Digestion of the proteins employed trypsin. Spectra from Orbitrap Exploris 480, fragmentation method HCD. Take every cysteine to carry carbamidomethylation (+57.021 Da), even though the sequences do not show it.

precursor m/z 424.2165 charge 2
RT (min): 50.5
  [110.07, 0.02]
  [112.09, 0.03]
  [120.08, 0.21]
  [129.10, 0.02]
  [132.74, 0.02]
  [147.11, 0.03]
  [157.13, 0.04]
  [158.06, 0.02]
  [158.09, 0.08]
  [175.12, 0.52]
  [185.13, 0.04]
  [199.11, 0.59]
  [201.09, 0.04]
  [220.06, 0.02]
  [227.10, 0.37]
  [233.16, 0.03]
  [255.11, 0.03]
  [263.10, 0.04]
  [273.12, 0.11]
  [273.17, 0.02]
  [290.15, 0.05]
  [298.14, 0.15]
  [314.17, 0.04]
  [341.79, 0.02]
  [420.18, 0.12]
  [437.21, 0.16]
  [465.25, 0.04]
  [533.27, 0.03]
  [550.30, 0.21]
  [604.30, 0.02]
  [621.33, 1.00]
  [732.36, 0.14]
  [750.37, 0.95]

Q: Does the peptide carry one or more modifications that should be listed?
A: No, none to report.

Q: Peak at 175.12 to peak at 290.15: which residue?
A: They sit 115.03 apart, and that matches aspartate (D) (residue mass 115.03).

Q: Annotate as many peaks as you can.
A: 112.09 R-17 immonium; 120.08 F immonium; 157.13 int. AL-28; 158.09 y1-17; 175.12 y1; 185.13 int. AL; 199.11 a2; 201.09 int. EA; 227.10 b2; 263.10 int. FD; 273.12 y2-17; 290.15 y2; 298.14 b3; 314.17 int. EAL; 420.18 y3-17; 437.21 y3; 533.27 y4-17; 550.30 y4; 604.30 y5-17; 621.33 y5; 732.36 y6-18; 750.37 y6

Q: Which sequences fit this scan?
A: PEALFDR [secure]

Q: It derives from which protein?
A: Fibroblast growth factor receptor 3 (FGFR3, P22607), residues 663 to 669; the same sequence is also encoded elsewhere (other genes: 3).

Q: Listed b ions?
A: b2 and b3.

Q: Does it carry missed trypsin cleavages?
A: No missed sites.

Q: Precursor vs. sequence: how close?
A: The theoretical value, m/z 424.2191, yields a relative error of -6.0 ppm.